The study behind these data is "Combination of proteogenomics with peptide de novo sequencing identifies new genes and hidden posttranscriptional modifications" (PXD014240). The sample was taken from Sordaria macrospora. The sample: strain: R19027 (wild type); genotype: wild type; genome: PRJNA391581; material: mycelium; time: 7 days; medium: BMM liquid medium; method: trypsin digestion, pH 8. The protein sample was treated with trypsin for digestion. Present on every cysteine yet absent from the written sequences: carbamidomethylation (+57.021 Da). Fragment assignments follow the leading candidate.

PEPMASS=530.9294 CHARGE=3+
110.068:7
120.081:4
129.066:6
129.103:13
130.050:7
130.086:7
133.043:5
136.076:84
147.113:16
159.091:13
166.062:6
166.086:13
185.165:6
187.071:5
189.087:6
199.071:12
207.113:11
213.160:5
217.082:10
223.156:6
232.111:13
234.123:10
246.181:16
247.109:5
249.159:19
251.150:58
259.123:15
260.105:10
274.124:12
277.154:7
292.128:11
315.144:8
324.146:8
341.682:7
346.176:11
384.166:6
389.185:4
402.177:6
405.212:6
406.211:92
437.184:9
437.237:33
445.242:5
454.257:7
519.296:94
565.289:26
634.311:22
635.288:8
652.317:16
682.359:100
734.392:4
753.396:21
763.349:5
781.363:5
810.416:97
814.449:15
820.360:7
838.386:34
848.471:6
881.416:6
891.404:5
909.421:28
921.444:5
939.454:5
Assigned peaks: 147.113: y1; 246.181: y2; 406.211: y3; 519.296: y4; 682.359: y5; 341.682: y5++; 753.396: y6; 810.416: y7; 939.454: y8; 251.150: b2; 565.289: b4; 652.317: b5; 781.363: b6; 838.386: b7; 909.421: b8; 129.103: y1-H2O; 130.086: y1-NH3; 389.185: y3-NH3; 921.444: y8-H2O; 634.311: b5-H2O; 635.288: b5-NH3; 763.349: b6-H2O; 891.404: b8-H2O; 223.156: a2; 129.066: GA internal; 187.071: EG internal; 189.087: SE-CO internal; 199.071: SE-H2O internal; 217.082: SE internal; 232.111: CV-CO internal; 249.159: YI-CO internal; 260.105: CV internal; 274.124: IC internal; 277.154: YI internal; 292.128: GAY internal; 315.144: WQ internal; 324.146: HW internal; 384.166: WQS-H2O internal; 402.177: WQS internal; 405.212: GAYI internal; 437.184: YIC internal; 133.043: imm. C(cam); 136.076: imm. Y; 159.091: imm. W
Plausible peptides:
- LHWQSEGAYICVK - 0.99
Chemical formula: C72H107N19O20S; Theoretical neutral mass: 1589.7660 Da; Share of listed intensity explained: 84%; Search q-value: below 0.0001; Neutral mass: 1589.766 Da; Stretches of unproven order: L1-H2, W3-Q4